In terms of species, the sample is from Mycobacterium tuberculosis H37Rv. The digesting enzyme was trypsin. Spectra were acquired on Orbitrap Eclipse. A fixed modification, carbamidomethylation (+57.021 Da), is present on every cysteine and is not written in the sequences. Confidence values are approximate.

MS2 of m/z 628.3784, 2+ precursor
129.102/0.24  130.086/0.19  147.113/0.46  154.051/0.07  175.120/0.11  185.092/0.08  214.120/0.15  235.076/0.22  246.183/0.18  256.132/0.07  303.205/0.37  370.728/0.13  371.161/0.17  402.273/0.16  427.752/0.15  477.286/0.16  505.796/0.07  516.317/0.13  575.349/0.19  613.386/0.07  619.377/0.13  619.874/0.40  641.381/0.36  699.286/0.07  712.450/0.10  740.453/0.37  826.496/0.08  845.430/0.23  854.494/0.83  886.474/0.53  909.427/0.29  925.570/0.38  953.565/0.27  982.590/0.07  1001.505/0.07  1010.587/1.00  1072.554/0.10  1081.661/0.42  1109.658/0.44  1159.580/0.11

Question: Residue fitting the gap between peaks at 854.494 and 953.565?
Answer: The interval measures 99.071 and matches valine (V), residue mass 99.068.

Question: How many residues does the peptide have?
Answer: 12 amino acid residues.

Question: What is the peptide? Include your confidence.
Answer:
- RVQGTVVNVGVK (prob. 99%)

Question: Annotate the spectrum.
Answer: y1 147.113, y2 246.183, y3 303.205, y4 402.273, y5 516.317, b6 641.381, b7 740.453, b7++ 370.728, b8 854.494, b8++ 427.752, b9 953.565, b9++ 477.286, b10 1010.587, b10++ 505.796, b11 1109.658, y1-H2O 129.102, y1-NH3 130.086, y10-H2O 982.590, y11-H2O 1081.661, a6 613.386, a7 712.450, a8 826.496, a9 925.570, precursor-H2O++ 619.377, precursor-NH3++ 619.874, internal VN 214.120

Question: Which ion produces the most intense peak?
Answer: m/z 1010.587 is due to b10, that is, the first 10 residues (RVQGTVVNVG), charge 1+.

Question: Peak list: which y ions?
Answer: y1, y2, y3, y4 and y5.

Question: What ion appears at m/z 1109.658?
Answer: Ion: b11. m/z: 1109.658. Corresponds to the first 11 residues (RVQGTVVNVGV), charge 1+.

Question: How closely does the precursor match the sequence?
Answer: Referenced to the computed m/z of 628.3777, the error is +1.1 ppm.